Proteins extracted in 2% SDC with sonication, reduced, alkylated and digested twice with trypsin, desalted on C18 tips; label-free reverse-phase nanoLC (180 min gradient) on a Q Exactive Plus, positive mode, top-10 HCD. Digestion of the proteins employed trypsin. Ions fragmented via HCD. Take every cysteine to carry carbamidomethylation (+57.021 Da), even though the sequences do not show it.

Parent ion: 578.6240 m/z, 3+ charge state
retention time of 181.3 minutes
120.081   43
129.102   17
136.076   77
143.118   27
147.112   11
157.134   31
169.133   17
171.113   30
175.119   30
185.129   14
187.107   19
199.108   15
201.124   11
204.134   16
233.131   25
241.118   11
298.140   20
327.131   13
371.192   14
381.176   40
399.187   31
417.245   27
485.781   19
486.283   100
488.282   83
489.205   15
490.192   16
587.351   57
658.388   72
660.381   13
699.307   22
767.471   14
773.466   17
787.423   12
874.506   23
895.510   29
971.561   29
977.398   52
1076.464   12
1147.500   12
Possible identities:
- FGHDELYDVAVAIER (99%)
Chemical formula: C78H116N20O25
Error: +4.7 ppm
Backbone bonds with an ion: 7 of 14
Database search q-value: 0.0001
Peak labels: 175.12 y1, 417.25 y3, 488.28 y4, 587.35 y5, 658.39 y6, 699.31 b6, 977.40 b8, 489.21 b8^2, 1076.46 b9, 1147.50 b10, 143.12 int VA-28, 157.13 int AI-28, 171.11 int VA, 185.13 int AI, 120.08 immonium F, 136.08 immonium Y